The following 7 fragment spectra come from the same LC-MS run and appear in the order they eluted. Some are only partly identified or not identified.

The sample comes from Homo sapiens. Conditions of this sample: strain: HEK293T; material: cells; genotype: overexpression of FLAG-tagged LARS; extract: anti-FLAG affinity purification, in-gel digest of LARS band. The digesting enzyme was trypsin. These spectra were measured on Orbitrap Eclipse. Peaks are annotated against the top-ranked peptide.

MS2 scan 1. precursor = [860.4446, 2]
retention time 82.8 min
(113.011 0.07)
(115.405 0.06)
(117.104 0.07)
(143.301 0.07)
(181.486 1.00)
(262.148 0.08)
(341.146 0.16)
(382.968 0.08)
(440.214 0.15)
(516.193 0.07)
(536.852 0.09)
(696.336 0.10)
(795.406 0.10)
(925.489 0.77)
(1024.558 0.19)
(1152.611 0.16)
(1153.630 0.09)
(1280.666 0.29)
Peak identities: 341.146 (b4), 440.214 (b5), 696.336 (b7), 795.406 (b8), 925.489 (y8), 1024.558 (y9), 1152.611 (y10), 1280.666 (y11)
Hits:
#1 GGPEVQQVPAGERPLW (prob. 90%)
Mass error: +0.4 ppm
Bonds covered: 5 of 15

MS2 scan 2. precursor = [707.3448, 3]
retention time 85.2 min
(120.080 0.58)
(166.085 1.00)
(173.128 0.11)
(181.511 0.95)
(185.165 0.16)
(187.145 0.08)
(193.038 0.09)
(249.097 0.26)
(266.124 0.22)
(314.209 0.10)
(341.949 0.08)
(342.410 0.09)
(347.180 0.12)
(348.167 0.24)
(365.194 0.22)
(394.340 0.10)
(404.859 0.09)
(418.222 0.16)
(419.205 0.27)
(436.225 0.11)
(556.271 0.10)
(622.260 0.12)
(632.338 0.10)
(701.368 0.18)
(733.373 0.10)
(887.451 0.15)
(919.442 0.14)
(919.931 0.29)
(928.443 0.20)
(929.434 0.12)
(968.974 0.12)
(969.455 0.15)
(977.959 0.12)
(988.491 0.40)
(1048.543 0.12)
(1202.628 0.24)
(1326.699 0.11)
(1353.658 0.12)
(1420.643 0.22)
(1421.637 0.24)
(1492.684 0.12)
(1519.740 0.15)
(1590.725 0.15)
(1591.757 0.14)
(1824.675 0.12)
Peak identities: 120.080 (immonium F), 166.085 (y1), 249.097 (b2-NH3), 266.124 (b2), 347.180 (b3-H2O), 348.167 (b3-NH3), 365.194 (b3), 418.222 (b4-H2O), 419.205 (b4-NH3), 436.225 (b4), 919.442 (b17-H2O^2), 919.931 (b17-NH3^2), 928.443 (b17^2), 968.974 (b18-H2O^2), 969.455 (b18-NH3^2), 977.959 (b18^2), 1048.543 (b10), 1353.658 (b12-H2O)
Hits:
#1 QHVAPVTSVEWHPQDSGVF (prob. 90%)
Mass error: +0.1 ppm
Bonds covered: 6 of 18

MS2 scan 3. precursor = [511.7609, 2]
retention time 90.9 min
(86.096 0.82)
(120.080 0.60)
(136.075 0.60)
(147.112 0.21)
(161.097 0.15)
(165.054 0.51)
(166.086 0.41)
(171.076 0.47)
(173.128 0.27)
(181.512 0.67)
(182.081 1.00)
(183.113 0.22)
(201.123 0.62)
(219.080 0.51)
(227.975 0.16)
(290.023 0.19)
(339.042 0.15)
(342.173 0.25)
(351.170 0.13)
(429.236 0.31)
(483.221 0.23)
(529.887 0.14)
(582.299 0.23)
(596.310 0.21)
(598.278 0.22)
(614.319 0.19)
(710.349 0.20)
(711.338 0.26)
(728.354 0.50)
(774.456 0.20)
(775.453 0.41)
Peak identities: 86.096 (immonium L/I), 136.075 (immonium Y), 173.128 (a2), 182.081 (y1), 183.113 (b2-H2O), 201.123 (b2), 429.236 (b4), 596.310 (b6-H2O), 614.319 (b6), 710.349 (b7-H2O), 711.338 (b7-NH3), 728.354 (b7)
Hits:
#1 LSLDGQNIY (prob. 99%)
Mass error: -0.8 ppm
Bonds covered: 5 of 8

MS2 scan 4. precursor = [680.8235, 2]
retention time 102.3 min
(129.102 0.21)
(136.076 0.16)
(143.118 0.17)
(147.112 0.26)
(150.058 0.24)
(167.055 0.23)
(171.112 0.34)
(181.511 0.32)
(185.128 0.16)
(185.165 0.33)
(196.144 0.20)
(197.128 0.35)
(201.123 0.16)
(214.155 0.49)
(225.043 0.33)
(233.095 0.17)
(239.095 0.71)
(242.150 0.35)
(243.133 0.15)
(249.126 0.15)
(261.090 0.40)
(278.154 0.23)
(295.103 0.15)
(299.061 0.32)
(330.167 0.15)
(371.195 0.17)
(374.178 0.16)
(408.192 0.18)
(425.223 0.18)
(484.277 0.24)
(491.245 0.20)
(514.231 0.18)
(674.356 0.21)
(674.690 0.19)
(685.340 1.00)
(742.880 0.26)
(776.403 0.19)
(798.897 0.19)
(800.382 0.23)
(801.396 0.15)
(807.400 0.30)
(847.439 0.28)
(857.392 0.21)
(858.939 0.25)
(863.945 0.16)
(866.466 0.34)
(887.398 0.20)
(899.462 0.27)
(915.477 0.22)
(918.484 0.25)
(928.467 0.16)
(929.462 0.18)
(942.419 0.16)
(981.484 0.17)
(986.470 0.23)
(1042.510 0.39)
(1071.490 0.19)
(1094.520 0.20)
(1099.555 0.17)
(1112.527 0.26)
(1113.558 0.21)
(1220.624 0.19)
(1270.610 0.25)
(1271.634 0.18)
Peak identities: 143.118 (a2), 150.058 (y1), 171.112 (b2), 214.155 (a3), 242.150 (b3), 249.126 (y2), 491.245 (b9^2), 981.484 (b9), 1094.520 (b10-H2O), 1112.527 (b10)
Hits:
#1 VAAC(+57.02)ELLHSMVM (prob. 50%)

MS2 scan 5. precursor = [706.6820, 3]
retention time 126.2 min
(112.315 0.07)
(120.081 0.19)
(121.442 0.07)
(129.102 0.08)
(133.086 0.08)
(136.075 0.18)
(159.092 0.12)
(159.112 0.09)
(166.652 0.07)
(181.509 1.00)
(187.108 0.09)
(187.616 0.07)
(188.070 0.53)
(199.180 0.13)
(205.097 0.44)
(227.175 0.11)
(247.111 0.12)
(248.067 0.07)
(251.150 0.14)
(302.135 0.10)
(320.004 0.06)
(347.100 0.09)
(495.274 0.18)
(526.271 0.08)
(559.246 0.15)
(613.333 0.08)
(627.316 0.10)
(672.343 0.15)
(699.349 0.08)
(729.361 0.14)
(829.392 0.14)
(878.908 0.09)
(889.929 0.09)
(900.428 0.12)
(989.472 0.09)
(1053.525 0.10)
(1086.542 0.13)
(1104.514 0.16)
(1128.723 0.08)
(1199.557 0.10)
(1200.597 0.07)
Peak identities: 120.081 (immonium F), 159.092 (immonium W), 205.097 (y1), 302.135 (int SVD), 347.100 (int GC(+57.02)E), 526.271 (y4), 559.246 (b5), 627.316 (y5), 672.343 (b6), 729.361 (b7), 989.472 (y8), 1104.514 (y9)
Hits:
#1 LGC(+57.02)EVLGVSVDSQFTHLAW (prob. 90%)
Mass error: -0.5 ppm
Bonds covered: 8 of 18

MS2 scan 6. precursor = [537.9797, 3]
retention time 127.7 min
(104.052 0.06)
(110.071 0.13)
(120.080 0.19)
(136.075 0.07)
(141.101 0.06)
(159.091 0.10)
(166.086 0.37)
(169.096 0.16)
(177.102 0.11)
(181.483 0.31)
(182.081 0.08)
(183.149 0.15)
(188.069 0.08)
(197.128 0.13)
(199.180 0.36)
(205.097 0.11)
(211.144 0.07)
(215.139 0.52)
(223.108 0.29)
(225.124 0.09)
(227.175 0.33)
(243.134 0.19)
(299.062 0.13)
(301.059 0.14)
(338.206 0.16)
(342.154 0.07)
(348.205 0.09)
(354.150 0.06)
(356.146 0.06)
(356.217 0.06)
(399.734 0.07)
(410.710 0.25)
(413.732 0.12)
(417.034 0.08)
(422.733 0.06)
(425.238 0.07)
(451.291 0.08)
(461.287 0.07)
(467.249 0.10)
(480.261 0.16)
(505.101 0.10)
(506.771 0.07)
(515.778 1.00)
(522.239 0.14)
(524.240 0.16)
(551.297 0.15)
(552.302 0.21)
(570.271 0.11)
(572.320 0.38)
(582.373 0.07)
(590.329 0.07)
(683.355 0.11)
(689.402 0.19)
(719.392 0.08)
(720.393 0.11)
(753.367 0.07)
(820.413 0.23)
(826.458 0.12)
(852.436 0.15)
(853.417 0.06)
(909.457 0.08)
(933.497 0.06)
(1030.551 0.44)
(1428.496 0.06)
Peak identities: 110.071 (immonium H), 159.091 (immonium W), 183.149 (int IP-CO), 199.180 (int LL-CO), 205.097 (y1), 211.144 (int IP), 215.139 (a2), 225.124 (b2-H2O), 227.175 (int LL), 243.134 (b2), 338.206 (b3-H2O), 342.154 (y2), 348.205 (int PIH), 356.217 (b3), 410.710 (y6^2), 451.291 (b4-H2O), 461.287 (int IPIH), 467.249 (y7^2), 506.771 (y8-H2O^2), 515.778 (y8^2), 570.271 (y4), 572.320 (y9^2), 590.329 (int PIHLE), 683.355 (y5), 689.402 (int PIHLEV), 820.413 (y6), 933.497 (y7), 1030.551 (y8)
Hits:
#1 ELLLIPIHLEVHW (prob. 99%)
Mass error: -0.7 ppm
Bonds covered: 10 of 12

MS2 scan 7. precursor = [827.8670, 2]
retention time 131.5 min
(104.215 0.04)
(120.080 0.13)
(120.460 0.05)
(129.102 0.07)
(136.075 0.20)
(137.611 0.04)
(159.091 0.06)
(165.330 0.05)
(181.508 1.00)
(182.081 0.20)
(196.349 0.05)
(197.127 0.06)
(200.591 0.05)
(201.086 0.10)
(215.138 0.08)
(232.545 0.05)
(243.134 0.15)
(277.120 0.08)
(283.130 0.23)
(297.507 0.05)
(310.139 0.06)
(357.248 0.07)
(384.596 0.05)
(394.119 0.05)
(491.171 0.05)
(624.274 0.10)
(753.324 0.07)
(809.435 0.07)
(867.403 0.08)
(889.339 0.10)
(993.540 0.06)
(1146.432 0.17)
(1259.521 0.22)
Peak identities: 136.075 (immonium Y), 159.091 (immonium W), 182.081 (y1), 283.130 (y2), 310.139 (int DPP), 394.119 (b3), 491.171 (b4), 624.274 (int PPDWQ), 753.324 (int PPDWQE), 889.339 (b7), 1146.432 (b9), 1259.521 (b10)
Hits:
#1 YDDPPDWQEILTY (prob. 99%)
Mass error: -0.3 ppm
Bonds covered: 7 of 12